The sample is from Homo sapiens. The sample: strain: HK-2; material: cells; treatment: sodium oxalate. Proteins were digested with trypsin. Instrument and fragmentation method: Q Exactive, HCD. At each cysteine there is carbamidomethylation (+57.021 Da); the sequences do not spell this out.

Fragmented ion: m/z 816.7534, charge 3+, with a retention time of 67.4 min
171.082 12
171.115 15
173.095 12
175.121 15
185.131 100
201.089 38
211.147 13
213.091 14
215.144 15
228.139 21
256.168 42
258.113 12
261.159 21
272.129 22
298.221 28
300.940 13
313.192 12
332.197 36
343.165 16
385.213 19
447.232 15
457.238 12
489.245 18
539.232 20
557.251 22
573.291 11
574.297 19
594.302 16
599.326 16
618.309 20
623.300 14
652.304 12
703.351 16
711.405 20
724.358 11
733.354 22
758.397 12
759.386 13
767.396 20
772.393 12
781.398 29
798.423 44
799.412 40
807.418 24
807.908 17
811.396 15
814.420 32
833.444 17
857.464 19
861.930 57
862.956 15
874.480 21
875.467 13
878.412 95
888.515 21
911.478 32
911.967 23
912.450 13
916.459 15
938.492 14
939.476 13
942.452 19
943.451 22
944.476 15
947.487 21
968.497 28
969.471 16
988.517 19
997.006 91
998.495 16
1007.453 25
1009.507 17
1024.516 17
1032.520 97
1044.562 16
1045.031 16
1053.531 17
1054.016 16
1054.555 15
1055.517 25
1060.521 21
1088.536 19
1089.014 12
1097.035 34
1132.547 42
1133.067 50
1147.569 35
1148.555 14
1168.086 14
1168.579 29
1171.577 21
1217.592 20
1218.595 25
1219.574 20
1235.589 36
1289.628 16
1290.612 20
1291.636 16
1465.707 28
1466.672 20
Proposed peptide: LAAEAGNVTRPPTDLSFNFDANK, 0.99
PTMs: none
Calculated mass: 2447.2081 Da
Mass error: +12.4 ppm
Bond coverage: 16 of 22
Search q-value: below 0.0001
Species: Homo sapiens
Fragment assignments:
* 185.131 = b2+
* 1032.520 = y19++
* 997.006 = y18++
* 861.930 = y15++
* 1132.547 = y21++
* 256.168 = b3+
* 332.197 = y3+
* 1097.035 = y20++
* 911.478 = y16++
* 1168.579 = y22++ isotope
* 968.497 = y17++
* 1465.707 = y13+
* 1055.517 = y9+
* 733.354 = y13++
* 272.129 = int. AAE
* 943.451 = y8+ isotope
* 261.159 = y2+
* 1088.536 = y20-NH3++
* 942.452 = y8+
* 385.213 = b4+
* 343.165 = int. AAEA
* 594.302 = y5+
* 447.232 = y4+
* 811.396 = y14++
* 1168.086 = y22++
* 258.113 = int. EAG
* 724.358 = y13-H2O++